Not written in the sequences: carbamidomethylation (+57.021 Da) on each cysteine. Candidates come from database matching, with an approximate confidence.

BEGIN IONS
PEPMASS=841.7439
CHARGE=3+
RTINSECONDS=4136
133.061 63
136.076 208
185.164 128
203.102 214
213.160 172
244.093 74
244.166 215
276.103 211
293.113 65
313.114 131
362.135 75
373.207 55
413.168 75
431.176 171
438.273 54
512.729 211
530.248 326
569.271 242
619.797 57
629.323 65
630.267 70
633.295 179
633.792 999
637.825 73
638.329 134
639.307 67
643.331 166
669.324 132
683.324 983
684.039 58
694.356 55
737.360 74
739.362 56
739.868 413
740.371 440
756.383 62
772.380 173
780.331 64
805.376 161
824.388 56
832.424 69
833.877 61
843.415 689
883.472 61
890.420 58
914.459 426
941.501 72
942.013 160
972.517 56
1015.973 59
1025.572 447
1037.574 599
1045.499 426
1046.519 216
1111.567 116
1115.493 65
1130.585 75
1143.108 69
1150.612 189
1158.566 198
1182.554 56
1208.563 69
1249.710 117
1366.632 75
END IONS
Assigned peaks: 244.166 y(2) +PK; 373.207 y(3) +E; 643.331 y(6) +AQA; 772.380 y(7) +E; 843.415 y(8) +A; 914.459 y(9) +A; 1045.499 y(10) +M; 1158.566 y(11) +L; 629.323 y(12)^2 +V; 512.729 b(8)^2; 569.271 b(9)^2 +L; 633.792 b(10)^2 +E; 683.324 b(11)^2 +V; 739.868 b(12)^2 +L; 805.376 b(13)^2 +M; 185.164 internal-VL-28; 213.160 internal-VL; 136.076 Imm-Y; 740.371 b(12)^2 iso1
ID: RPYPHDEELEVLMAAEAQAEPK (firm, 99%)
Chemical formula: C110H171N29O37S; Monoisotopic mass: 2522.2111 Da; Share of listed intensity explained: 55%; Species: Rattus norvegicus; Precursor neutral mass: 2522.210 Da; Order taken from the database: R1-E8, A17-A19, P21-K22

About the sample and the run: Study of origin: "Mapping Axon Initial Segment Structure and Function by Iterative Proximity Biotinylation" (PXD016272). The sample derives from Rattus norvegicus. Conditions of this sample: strain: Sprague-Dawley; material: primary hippocampal neurons; extract: streptavidin pull-down of biotinylated proteins. The digest was prepared with trypsin. Fragmentation mode: HCD.